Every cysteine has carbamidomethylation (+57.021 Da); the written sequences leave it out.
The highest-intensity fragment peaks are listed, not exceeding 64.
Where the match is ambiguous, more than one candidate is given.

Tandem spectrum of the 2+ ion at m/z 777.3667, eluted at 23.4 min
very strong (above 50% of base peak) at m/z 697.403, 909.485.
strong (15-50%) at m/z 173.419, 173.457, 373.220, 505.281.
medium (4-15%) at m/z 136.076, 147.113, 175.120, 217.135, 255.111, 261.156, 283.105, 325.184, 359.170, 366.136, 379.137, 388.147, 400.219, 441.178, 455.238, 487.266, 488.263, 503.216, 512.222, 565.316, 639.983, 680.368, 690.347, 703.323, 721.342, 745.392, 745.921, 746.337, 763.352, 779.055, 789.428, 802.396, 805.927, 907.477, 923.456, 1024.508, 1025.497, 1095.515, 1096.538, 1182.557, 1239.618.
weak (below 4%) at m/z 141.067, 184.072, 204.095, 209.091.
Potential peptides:
#1 GAEGGSADPDPLNPTR	0.99
Chemical formula: C63H100N20O26
Matched intensity: 44%
Organism: Fusobacterium nucleatum
Precursor neutral mass: 1552.719 Da
Fragment assignments: y6 (697.403), y8 (909.485), y3 (373.220), y9 (1024.508), y1 (175.120), y12 (1239.618), y4 (487.266), y6-NH3 (680.368), y8(2+) (455.238), y11 (1182.557), b6-H2O (441.178)

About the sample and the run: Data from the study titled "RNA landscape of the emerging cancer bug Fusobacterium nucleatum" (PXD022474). The sample is from Fusobacterium nucleatum subsp. nucleatum ATCC 23726. Sample conditions: strain: ATCC 23726. The protease here was trypsin. MS/MS on Orbitrap Fusion, fragmentation by HCD.